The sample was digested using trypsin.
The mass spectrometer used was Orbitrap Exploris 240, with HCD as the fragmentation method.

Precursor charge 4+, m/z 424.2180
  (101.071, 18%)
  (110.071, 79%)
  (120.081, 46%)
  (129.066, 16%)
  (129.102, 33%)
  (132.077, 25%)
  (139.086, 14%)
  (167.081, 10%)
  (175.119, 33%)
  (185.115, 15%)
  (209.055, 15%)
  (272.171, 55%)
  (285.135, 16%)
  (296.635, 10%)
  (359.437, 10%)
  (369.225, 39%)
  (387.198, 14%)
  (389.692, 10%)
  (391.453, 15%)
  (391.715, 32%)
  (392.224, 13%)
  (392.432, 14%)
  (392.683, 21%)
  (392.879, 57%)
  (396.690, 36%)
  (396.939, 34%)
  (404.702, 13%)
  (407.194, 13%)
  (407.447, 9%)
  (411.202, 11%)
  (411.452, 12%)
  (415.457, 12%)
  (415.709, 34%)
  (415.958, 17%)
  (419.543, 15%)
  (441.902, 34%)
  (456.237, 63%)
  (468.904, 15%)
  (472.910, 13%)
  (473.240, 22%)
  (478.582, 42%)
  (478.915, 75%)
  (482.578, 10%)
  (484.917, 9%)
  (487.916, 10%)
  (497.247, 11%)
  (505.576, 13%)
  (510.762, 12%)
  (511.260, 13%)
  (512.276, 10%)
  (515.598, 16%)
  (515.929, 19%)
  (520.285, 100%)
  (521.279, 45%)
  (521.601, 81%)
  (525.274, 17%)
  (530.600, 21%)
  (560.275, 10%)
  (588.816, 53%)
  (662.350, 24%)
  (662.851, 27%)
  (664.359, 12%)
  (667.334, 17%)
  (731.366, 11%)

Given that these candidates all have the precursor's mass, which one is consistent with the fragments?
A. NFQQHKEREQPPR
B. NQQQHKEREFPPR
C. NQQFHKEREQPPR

Candidate C.

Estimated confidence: firm, 99%
Assignments: immonium Q (101.071), immonium H (110.071), immonium F (120.081), y1 (175.119), y3 2+ (185.115), y2 (272.171), y3 (369.225), y6 2+ (391.715), y9 3+ (392.879), y10 3+ (441.902), y7 2+ (456.237), int(REQP) (511.260), y8 2+ (520.285), y9 2+ (588.816), y10 2+ (662.350), y10 2+ isotope (662.851)